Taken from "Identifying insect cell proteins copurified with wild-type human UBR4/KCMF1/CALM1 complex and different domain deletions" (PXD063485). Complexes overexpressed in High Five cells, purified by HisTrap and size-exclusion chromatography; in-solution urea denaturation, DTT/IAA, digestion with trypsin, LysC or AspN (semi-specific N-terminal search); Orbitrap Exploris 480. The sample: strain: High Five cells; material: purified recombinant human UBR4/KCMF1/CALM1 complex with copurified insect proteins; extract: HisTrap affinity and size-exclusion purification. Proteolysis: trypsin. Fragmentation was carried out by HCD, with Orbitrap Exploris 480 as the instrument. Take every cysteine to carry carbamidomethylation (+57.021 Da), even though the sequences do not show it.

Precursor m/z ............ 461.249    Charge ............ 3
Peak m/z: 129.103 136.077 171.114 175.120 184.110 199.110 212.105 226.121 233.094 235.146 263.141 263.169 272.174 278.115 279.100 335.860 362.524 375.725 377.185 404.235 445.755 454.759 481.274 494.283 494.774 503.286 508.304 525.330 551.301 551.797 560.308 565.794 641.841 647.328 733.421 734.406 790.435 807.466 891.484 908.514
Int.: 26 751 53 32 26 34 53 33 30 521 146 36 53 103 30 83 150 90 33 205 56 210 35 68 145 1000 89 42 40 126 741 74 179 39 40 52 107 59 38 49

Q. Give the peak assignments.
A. 136.077 immonium Y | 171.114 PT-CO internal | 175.120 y1 | 184.110 NP-CO internal | 199.110 PT internal | 212.105 NP internal | 226.121 PQ internal | 235.146 a2 | 263.141 b2 | 263.169 y4++ | 272.174 y2 | 278.115 YN internal | 335.860 y9+++ | 375.725 y6++ | 377.185 b3 | 404.235 y7++ | 445.755 y8-H2O++ | 454.759 y8++ | 494.283 y9-H2O++ | 494.774 y9-NH3++ | 503.286 y9++ | 508.304 y4-NH3 | 525.330 y4 | 551.301 y10-H2O++ | 551.797 y10-NH3++ | 560.308 y10++ | 641.841 y11++ | 733.421 y6-NH3 | 790.435 y7-NH3 | 807.466 y7 | 891.484 y8-NH3 | 908.514 y8

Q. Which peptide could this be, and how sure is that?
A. VYNPTGPQPRPR, 99%